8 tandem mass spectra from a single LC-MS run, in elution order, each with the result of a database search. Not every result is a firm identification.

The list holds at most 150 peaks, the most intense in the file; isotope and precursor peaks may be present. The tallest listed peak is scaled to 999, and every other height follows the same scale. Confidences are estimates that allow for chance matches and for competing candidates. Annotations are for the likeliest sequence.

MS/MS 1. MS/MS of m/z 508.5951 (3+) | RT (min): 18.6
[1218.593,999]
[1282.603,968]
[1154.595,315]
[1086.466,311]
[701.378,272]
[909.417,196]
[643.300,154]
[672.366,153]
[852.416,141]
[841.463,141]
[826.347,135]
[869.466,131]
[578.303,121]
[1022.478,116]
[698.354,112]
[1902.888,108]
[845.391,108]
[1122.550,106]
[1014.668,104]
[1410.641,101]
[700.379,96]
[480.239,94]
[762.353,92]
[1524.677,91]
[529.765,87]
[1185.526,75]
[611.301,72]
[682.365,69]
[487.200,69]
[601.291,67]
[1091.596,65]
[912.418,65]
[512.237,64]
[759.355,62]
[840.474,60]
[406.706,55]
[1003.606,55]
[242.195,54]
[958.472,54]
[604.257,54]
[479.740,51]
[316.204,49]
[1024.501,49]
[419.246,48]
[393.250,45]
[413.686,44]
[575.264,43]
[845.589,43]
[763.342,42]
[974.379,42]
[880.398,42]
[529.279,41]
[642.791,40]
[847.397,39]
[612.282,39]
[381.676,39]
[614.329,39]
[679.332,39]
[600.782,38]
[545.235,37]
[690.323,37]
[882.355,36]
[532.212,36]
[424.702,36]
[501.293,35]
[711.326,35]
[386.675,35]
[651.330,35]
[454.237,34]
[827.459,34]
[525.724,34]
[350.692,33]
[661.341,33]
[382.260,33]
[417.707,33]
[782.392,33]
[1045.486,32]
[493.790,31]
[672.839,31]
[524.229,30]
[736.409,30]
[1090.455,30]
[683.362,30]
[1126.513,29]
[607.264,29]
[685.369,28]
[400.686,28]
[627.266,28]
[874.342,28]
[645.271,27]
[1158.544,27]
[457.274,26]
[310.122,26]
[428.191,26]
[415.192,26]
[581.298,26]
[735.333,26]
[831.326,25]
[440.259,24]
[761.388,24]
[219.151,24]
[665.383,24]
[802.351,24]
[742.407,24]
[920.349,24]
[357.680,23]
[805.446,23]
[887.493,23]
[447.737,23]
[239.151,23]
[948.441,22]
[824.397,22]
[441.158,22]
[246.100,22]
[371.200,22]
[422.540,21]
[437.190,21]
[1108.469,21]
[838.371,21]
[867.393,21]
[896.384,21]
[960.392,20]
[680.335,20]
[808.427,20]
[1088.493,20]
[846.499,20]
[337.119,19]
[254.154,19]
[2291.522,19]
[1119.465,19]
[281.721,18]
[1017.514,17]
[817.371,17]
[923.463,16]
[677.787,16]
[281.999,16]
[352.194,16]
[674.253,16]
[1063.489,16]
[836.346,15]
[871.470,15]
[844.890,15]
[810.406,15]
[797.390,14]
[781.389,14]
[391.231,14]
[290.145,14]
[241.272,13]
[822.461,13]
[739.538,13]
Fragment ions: nothing assigned
Top hit: none found

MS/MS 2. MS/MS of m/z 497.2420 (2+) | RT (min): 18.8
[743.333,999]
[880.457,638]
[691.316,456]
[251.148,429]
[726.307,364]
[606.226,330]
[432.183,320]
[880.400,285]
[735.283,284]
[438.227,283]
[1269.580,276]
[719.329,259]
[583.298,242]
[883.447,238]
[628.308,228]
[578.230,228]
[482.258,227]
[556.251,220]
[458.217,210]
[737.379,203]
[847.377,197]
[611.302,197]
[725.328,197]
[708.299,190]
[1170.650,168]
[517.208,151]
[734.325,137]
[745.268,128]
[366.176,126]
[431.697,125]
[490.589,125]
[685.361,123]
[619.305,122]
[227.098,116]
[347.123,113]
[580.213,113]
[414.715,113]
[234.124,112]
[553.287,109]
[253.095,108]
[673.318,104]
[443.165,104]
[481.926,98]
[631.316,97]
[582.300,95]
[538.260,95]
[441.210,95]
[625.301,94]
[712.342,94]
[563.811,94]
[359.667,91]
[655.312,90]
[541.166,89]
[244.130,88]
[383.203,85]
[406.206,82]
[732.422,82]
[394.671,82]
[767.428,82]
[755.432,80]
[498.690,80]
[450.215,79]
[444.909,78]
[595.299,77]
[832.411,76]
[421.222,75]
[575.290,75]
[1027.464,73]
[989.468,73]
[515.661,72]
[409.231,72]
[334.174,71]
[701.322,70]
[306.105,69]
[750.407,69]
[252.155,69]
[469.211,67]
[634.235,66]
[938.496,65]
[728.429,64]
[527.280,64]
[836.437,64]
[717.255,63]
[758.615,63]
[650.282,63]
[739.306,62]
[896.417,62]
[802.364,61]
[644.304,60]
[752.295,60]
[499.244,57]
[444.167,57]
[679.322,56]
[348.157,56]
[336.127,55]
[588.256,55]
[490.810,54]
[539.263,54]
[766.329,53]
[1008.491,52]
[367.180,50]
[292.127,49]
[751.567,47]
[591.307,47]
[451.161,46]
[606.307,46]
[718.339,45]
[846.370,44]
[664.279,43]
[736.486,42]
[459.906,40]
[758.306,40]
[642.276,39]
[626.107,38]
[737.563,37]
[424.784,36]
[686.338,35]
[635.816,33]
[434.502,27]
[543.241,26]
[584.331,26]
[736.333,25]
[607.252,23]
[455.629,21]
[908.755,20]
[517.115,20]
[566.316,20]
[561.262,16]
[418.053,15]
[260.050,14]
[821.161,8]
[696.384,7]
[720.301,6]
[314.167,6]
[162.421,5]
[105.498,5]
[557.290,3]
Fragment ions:
438.227 → y3
628.308 → y4
743.333 → y5
880.400 → y6
251.148 → b2
366.176 → b3
556.251 → b4
719.329 → b5
847.377 → b6
725.328 → y5-H2O
726.307 → y5-NH3
431.697 → y6-H2O^2
432.183 → y6-NH3^2
691.316 → a5
443.165 → HDW(+3.99) internal
606.226 → HDW(+3.99)Y internal
367.180 → b3 M+1
444.167 → HDW(+3.99) internal M+1
Top hit: IHDW(+3.99)YQK (confidence 90%)

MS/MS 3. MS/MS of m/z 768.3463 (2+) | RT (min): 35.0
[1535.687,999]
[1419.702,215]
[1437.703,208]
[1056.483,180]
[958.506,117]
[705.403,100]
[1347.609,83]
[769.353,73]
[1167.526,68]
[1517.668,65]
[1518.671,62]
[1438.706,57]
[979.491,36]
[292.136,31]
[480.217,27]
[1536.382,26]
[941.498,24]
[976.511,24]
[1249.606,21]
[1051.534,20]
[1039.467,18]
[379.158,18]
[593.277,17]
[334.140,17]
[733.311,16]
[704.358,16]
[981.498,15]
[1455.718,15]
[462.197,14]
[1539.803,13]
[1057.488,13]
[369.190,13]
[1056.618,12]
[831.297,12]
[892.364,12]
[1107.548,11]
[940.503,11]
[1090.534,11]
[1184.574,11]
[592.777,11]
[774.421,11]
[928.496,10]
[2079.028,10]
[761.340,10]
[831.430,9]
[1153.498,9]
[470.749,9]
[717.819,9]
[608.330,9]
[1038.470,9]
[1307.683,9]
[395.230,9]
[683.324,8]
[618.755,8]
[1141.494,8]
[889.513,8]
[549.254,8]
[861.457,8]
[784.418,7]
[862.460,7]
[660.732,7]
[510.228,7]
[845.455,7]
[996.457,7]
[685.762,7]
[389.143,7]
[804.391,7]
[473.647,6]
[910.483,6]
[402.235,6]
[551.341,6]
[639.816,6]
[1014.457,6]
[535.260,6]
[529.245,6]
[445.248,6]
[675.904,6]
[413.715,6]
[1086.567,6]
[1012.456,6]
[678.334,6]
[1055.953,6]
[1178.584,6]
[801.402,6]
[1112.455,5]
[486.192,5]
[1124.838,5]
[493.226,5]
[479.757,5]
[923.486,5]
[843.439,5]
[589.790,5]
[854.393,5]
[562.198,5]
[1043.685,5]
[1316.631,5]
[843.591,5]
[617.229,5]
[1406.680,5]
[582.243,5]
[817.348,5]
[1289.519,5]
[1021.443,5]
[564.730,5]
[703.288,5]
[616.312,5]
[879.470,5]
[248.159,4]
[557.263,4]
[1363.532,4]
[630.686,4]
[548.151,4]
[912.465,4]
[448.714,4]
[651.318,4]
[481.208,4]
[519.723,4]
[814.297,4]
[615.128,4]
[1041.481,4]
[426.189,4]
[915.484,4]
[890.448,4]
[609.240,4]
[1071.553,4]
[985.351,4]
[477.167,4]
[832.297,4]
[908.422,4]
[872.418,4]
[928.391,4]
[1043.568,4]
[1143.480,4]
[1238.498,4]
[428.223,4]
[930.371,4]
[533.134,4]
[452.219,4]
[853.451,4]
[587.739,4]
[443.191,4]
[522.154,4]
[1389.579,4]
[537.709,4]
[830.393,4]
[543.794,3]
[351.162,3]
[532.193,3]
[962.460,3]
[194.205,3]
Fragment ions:
248.159 → y2
395.230 → y3
551.341 → y4
705.403 → y6
872.418 → y7
1056.483 → y9
592.777 → y10^2
1347.609 → y11
717.819 → y12^2
480.217 → b4
831.297 → b7
985.351 → b9
1389.579 → b12
774.421 → y7-H3PO4
854.393 → y7-H2O
861.457 → y8-H3PO4
958.506 → y9-H3PO4
1038.470 → y9-H2O
1039.467 → y9-NH3
479.757 → y9-H3PO4^2
1086.567 → y10-H3PO4
1167.526 → y10-NH3
543.794 → y10-H3PO4^2
334.140 → b3-H2O
462.197 → b4-H2O
733.311 → b7-H3PO4
1535.687 → precursor
832.297 → b7 M+1
862.460 → y8-H3PO4 M+1
1057.488 → y9 M+1
Top hit: TSYQPSS(+79.97)PGRFTK (confidence 80%) or TSYQPS(+79.97)SPGRFTK (confidence 10%)
Too few site-determining ions to place the modification firmly.

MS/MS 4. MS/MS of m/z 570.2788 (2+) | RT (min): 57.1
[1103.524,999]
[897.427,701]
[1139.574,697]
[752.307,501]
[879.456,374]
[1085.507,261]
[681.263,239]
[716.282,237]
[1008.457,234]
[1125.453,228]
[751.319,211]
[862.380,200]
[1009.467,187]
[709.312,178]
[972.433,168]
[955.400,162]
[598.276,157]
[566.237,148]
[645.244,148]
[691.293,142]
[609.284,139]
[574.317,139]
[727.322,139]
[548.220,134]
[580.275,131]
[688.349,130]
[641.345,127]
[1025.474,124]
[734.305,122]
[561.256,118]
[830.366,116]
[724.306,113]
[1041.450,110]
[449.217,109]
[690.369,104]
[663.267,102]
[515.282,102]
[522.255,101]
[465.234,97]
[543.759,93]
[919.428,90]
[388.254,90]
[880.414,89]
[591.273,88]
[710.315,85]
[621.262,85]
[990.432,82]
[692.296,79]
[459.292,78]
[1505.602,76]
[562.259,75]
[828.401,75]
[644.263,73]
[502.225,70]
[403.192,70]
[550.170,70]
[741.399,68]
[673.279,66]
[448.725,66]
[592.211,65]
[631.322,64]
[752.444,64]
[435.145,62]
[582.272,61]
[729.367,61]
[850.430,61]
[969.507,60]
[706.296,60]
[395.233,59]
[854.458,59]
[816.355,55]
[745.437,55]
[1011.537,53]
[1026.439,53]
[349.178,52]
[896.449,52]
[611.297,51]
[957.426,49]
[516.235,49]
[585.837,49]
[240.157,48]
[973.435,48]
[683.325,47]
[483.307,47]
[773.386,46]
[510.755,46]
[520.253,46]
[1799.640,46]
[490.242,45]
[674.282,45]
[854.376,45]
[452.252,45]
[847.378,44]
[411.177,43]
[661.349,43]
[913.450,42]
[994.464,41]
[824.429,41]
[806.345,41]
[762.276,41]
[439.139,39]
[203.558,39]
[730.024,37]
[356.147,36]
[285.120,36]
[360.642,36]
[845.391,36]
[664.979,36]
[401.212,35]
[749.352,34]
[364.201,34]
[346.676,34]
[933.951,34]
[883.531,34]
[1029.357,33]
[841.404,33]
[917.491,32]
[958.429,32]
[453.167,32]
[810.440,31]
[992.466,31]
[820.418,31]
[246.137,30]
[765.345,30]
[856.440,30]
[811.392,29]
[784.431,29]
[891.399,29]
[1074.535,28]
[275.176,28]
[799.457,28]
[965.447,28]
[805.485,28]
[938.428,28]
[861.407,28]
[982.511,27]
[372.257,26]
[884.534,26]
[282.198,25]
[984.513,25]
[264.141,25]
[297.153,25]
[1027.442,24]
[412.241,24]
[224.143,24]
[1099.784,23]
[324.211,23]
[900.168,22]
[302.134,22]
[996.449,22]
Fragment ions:
275.176 → y2
388.254 → y3
459.292 → y4
574.317 → y5
727.322 → y6
897.427 → y8
449.217 → y8^2
566.237 → b5
681.263 → b6
752.307 → b7
709.312 → y6-H2O
880.414 → y8-NH3
1008.457 → y9-H2O
395.233 → b4-H2O
548.220 → b5-H2O
663.267 → b6-H2O
734.305 → b7-H2O
847.378 → b8-H2O
724.306 → a7
439.139 → GLE(+23.96)D internal
710.315 → y6-H2O M+1
1009.467 → y9-H2O M+1
Top hit: LEGLEDALQK with an aluminium ion in place of three protons (+23.958 Da); the site is not settled (confidence 90%)

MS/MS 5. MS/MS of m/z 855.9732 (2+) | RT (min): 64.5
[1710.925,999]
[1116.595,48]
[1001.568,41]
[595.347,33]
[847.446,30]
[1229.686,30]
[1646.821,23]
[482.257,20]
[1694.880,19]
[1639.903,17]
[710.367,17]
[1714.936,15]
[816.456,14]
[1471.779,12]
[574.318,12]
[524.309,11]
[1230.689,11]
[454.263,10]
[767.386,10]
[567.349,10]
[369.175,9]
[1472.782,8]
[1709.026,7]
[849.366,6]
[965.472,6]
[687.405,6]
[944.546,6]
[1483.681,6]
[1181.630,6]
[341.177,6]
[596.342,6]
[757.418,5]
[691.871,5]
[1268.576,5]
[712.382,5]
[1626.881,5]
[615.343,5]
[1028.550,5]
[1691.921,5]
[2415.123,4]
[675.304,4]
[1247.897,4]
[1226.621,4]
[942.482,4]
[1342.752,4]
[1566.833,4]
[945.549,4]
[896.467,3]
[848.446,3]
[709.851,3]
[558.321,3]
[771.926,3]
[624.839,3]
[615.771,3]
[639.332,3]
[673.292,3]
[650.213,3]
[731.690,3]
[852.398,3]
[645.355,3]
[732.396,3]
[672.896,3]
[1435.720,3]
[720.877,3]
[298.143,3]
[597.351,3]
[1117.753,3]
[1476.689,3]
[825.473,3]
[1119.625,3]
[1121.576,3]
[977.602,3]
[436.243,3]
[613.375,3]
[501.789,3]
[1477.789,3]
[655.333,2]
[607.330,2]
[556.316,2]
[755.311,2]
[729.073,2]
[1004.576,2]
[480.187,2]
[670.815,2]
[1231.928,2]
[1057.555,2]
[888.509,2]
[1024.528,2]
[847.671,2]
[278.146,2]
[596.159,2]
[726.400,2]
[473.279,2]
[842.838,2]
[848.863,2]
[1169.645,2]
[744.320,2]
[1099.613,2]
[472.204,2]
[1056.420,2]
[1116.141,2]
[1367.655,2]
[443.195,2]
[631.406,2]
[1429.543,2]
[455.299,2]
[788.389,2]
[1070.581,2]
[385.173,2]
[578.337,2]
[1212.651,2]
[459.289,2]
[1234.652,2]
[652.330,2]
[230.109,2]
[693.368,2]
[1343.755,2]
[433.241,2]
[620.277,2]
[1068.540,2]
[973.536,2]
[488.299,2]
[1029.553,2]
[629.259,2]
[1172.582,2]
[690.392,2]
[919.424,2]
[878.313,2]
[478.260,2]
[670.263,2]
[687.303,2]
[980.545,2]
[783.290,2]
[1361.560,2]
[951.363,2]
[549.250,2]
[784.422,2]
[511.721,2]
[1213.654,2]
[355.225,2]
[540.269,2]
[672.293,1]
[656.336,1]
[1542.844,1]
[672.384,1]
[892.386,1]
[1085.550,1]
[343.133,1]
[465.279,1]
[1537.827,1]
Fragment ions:
574.318 → y5
687.405 → y6
816.456 → y7
944.546 → y8
1001.568 → y9
1116.595 → y10
1229.686 → y11
615.343 → y11^2
1342.752 → y12
1471.779 → y13
1542.844 → y14
771.926 → y14^2
1639.903 → y15
369.175 → b4
482.257 → b5
595.347 → b6
710.367 → b7
767.386 → b8
1024.528 → b10
712.382 → b14^2
556.316 → y5-H2O
1212.651 → y11-NH3
639.332 → b13-H2O^2
454.263 → a5
567.349 → a6
847.446 → precursor-NH3^2
1710.925 → precursor
945.549 → y8 M+1
1213.654 → y11-NH3 M+1
1230.689 → y11 M+1
1343.755 → y12 M+1
1472.782 → y13 M+1
Top hit: APAEILN(+0.98)GKEISAQIR (confidence 90%)

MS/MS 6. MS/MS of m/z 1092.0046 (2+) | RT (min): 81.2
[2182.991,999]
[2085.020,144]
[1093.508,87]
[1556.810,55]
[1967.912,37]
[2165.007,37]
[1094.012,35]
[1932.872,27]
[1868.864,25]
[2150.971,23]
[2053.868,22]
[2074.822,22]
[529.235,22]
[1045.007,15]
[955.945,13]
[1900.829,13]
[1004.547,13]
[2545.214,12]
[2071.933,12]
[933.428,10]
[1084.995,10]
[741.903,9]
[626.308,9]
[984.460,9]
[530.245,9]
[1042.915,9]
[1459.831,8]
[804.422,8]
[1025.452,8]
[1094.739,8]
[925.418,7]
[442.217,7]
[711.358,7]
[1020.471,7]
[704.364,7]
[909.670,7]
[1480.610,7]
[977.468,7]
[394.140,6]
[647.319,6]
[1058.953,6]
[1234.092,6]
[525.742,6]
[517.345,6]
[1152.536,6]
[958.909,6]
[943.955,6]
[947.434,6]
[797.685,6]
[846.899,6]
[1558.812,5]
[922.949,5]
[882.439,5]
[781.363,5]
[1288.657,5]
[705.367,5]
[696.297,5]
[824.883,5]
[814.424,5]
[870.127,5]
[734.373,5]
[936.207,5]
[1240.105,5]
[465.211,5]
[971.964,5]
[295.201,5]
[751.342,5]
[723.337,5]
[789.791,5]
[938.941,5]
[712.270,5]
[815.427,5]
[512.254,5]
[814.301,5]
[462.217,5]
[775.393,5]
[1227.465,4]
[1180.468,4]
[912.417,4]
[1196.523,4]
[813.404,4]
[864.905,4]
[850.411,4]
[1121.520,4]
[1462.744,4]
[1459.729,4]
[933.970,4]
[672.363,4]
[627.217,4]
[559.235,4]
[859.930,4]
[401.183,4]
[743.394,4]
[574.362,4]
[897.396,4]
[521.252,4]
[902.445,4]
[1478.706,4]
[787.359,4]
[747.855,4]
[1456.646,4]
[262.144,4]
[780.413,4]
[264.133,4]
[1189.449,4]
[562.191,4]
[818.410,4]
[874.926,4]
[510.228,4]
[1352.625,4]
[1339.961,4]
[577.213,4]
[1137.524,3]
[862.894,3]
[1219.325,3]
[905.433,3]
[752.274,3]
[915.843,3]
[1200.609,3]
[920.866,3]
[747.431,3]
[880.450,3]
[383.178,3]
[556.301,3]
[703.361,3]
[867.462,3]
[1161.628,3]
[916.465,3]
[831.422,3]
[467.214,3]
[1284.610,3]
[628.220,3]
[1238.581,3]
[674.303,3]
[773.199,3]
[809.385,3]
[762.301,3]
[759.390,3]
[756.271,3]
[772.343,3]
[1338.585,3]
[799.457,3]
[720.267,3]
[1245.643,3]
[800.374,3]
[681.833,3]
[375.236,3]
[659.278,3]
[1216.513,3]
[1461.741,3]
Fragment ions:
375.236 → y3
703.361 → y7
804.422 → y8
1004.547 → y10
681.833 → y14^2
1459.729 → y15
1556.810 → y16
1967.912 → y19
984.460 → y19^2
627.217 → b6
1480.610 → b15
813.404 → y17-H3PO4^2
442.217 → b5-H2O
529.235 → b6-H3PO4
723.337 → b8-H3PO4
2182.991 → precursor
628.220 → b6 M+1
Top hit: AGSPFS(+79.97)PPPSSSSLTGEAAISR (confidence 50%) or anything else (confidence 50%)

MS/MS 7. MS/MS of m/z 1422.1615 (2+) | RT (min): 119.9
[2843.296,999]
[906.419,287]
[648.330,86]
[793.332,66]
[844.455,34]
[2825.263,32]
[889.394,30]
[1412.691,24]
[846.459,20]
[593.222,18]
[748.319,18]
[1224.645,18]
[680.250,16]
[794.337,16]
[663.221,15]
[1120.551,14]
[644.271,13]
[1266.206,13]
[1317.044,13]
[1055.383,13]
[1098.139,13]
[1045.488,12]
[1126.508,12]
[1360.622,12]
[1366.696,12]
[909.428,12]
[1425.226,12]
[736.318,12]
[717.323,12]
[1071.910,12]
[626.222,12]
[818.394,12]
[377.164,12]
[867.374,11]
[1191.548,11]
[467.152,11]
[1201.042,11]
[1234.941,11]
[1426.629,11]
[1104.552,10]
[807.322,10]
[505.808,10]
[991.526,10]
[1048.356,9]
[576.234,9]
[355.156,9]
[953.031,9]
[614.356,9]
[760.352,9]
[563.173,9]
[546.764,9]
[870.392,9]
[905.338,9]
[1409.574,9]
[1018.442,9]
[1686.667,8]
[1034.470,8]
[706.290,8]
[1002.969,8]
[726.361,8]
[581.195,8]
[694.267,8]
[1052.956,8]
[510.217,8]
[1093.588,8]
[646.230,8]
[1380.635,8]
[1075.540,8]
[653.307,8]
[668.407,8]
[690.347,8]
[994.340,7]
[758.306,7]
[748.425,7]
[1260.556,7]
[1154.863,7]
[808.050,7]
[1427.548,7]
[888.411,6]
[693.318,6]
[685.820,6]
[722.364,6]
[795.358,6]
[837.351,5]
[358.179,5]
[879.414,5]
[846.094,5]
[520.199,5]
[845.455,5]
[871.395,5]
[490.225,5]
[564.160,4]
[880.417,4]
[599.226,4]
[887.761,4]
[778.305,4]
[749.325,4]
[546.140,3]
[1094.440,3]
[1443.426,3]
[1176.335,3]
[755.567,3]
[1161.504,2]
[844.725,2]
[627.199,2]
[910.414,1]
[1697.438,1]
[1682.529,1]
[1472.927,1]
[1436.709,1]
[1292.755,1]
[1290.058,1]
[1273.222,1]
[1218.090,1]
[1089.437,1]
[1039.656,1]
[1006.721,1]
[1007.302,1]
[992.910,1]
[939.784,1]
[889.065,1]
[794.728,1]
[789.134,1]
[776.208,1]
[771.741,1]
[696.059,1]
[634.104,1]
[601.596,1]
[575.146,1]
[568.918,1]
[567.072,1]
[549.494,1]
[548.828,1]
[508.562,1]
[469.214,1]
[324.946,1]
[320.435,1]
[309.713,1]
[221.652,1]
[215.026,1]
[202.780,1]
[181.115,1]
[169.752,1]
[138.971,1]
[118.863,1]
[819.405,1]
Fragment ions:
648.330 → y5
844.455 → y7
991.526 → y8
1120.551 → y9
870.392 → y15^2
680.250 → b6
793.332 → b7
906.419 → b8
563.173 → b5-H2O
564.160 → b5-NH3
663.221 → b6-NH3
888.411 → b8-H2O
889.394 → b8-NH3
2843.296 → precursor
355.156 → PEQ internal
794.337 → b7 M+1
845.455 → y7 M+1
Top hit: SSEM(+31.99)NVLIPTEGGDFNEFPVPEQFK (confidence 35%) or anything else (confidence 65%)

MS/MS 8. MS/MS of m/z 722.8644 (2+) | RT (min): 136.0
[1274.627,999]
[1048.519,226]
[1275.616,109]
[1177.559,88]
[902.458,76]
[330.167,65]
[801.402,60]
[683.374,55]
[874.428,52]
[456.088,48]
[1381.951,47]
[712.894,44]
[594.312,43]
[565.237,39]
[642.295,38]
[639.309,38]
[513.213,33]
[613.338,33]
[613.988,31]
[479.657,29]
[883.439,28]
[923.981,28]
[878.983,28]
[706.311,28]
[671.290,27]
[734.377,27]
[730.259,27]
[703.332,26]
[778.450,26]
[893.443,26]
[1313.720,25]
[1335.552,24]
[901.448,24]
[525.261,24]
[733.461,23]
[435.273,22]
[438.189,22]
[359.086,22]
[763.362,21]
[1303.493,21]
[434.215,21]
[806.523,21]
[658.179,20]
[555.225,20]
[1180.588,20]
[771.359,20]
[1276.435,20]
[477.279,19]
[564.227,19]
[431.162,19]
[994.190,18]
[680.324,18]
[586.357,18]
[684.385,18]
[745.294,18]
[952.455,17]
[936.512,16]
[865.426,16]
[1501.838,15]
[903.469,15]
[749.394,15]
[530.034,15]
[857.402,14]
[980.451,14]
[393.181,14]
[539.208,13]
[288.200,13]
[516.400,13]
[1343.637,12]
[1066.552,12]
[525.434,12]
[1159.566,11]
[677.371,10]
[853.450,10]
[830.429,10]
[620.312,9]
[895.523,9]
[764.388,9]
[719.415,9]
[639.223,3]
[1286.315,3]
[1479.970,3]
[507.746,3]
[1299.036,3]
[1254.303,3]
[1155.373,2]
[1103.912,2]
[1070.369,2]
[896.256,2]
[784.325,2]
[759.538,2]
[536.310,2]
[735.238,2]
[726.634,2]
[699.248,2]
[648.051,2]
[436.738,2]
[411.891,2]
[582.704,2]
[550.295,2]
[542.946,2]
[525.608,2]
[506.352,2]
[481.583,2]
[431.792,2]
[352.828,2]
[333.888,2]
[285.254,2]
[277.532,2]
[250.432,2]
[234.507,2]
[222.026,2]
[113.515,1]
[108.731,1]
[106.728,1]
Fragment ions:
435.273 → y3
536.310 → y4
683.374 → y5
901.448 → y6
1048.519 → y7
1177.559 → y8
1274.627 → y9
883.439 → y6-H2O
1159.566 → y8-H2O
513.213 → FW(+31.99)F internal
Top hit: GIPEFW(+31.99)FTIFR (confidence 90%)

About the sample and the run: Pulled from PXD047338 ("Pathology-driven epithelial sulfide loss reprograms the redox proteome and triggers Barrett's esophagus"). Origin (species): Homo sapiens. Sample details: material: esophageal biopsy. Peptides were produced with trypsin as the protease. The measurements were made on timsTOF Pro 2.